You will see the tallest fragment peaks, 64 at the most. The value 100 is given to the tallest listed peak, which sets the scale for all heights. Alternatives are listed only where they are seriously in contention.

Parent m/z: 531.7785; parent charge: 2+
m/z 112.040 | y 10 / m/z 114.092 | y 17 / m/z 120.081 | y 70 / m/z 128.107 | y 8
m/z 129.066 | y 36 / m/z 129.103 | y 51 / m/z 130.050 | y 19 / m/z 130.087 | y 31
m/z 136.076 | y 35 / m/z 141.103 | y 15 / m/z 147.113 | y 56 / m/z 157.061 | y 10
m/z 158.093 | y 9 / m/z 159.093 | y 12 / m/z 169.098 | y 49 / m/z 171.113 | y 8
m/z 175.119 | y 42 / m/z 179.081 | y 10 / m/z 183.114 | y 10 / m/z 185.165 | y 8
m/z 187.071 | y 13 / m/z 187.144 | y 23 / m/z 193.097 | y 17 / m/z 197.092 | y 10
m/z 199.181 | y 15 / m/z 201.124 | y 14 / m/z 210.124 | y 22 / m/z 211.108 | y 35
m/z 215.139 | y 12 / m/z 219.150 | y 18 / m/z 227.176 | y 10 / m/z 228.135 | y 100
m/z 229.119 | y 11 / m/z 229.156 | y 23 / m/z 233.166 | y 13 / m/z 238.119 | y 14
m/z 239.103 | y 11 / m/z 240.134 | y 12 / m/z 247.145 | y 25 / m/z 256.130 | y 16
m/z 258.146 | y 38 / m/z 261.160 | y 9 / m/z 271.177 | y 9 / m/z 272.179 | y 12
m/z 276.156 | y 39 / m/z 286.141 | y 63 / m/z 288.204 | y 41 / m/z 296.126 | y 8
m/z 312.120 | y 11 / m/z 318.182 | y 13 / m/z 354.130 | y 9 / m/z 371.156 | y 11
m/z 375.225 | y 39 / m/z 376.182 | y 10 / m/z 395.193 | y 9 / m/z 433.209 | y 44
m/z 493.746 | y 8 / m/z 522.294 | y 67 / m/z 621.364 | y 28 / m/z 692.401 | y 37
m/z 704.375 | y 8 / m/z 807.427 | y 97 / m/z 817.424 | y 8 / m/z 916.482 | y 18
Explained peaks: 120.08: imm(F), 129.07: a1, 129.10: y1-H2O, 130.09: y1-NH3, 147.11: y1, 157.06: b1, 171.11: int. AV, 187.07: int. DA, 201.12: int. VE-CO, 211.11: int. VE-H2O, 219.15: int. VF-CO, 228.14: a2, 229.12: int. VE, 238.12: b2-H2O, 239.10: b2-NH3, 247.15: int. VF, 256.13: b2, 258.15: y2-H2O, 276.16: y2, 286.14: int. VDA, 318.18: int. AVF, 354.13: b3-NH3, 371.16: b3, 375.23: y3, 433.21: int. DAVF, 522.29: y4, 621.36: y5, 692.40: y6, 807.43: y7
Peptide matches:
#1 [+42.0106]-NVDAVFVEK: 75%
#2 anything else: 25%
Precursor neutral mass: 1061.542 Da

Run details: Sample from Bombyx mori. Sample details: material: whole animal; time: pupa, day 3 post-pupation; stage: pupa. Enzyme: trypsin. Measured on Orbitrap Exploris 480 (HCD).